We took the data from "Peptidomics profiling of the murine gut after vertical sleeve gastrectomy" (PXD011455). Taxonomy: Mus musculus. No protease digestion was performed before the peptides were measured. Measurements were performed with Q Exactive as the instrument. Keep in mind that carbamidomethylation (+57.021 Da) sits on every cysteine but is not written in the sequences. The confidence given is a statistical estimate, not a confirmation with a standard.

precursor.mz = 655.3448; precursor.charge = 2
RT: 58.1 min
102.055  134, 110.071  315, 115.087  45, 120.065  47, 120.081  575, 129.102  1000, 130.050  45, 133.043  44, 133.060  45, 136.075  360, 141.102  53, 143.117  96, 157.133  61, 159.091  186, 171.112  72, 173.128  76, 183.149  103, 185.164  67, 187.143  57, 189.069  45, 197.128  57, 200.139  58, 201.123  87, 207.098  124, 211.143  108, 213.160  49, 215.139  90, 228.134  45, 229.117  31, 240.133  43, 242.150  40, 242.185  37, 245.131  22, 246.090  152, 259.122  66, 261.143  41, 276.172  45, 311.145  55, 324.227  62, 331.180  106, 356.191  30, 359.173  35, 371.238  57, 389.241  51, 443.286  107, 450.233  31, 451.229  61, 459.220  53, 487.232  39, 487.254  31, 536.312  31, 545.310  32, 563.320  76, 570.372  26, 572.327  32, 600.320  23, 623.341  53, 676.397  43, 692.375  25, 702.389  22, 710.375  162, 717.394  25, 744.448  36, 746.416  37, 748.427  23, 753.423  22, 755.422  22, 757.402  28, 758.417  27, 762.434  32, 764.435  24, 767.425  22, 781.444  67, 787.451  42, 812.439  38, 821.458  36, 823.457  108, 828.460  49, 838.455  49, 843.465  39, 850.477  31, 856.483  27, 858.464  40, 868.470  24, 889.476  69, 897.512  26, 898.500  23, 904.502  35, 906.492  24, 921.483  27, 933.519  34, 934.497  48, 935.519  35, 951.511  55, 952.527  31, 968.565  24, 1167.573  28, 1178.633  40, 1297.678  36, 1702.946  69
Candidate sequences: {"MGGLQISSFKLE": "99%"}
PTMs: none
Chemical formula: C58H96N14O18S
Error: +0.2 ppm
Backbone bonds with an ion: 10 of 11
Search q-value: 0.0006
Matched peaks: 102.055 -> immonium E, 120.081 -> immonium F, 130.050 -> y1-H2O, 189.069 -> b2, 228.134 -> int(GGL), 246.090 -> b3, 261.143 -> y2, 331.180 -> a4, 356.191 -> int(GGLQ), 359.173 -> b4, 389.241 -> y3, 450.233 -> int(SSFK), 487.232 -> b5, 536.312 -> y4, 572.327 -> a6, 600.320 -> b6, 623.341 -> y5, 692.375 -> y6-H2O, 710.375 -> y6, 823.457 -> y7, 933.519 -> y8-H2O, 934.497 -> y8-NH3, 951.511 -> y8, 1178.633 -> y11